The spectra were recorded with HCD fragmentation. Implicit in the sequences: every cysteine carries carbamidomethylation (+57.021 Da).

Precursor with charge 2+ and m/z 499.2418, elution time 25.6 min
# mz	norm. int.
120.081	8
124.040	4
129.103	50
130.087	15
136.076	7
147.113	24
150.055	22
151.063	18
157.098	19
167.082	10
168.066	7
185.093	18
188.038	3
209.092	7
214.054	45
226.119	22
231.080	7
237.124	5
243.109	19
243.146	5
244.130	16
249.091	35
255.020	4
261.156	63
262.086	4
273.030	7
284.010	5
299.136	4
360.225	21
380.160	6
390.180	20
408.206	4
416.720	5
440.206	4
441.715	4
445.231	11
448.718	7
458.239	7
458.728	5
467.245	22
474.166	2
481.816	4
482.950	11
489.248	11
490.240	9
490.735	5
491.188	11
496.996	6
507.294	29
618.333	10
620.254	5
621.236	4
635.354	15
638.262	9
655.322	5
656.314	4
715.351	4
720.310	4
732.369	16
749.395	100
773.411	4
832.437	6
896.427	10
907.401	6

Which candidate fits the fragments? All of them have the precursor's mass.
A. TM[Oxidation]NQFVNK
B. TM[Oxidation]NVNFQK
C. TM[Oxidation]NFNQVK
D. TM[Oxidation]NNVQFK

(A)
Matches among the b and y ions: 11 for A, 6 for B, 6 for C and 7 for D.

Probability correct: 99%
Interpreted peaks:
120.081,imm(F)
129.103,y1-H2O
130.087,y1-NH3
147.113,y1
185.093,b2-CH4SO
231.080,b2-H2O
243.109,internal-NQ
243.146,y2-H2O
244.130,y2-NH3
249.091,b2
261.156,y2
262.086,internal-M[Oxidation]N
299.136,b3-CH4SO
360.225,y3
390.180,internal-NQF
416.720,y7-CH4SO(2+)
440.206,y7-NH3(2+)
448.718,y7(2+)
467.245,p-CH4SO(2+)
474.166,b4-NH3
489.248,internal-NQFV
490.240,p-H2O(2+)
490.735,p-NH3(2+)
491.188,b4
507.294,y4
620.254,b5-H2O
621.236,b5-NH3
635.354,y5
638.262,b5
720.310,b6-NH3
732.369,y6-NH3
749.395,y6
832.437,y7-CH4SO
896.427,y7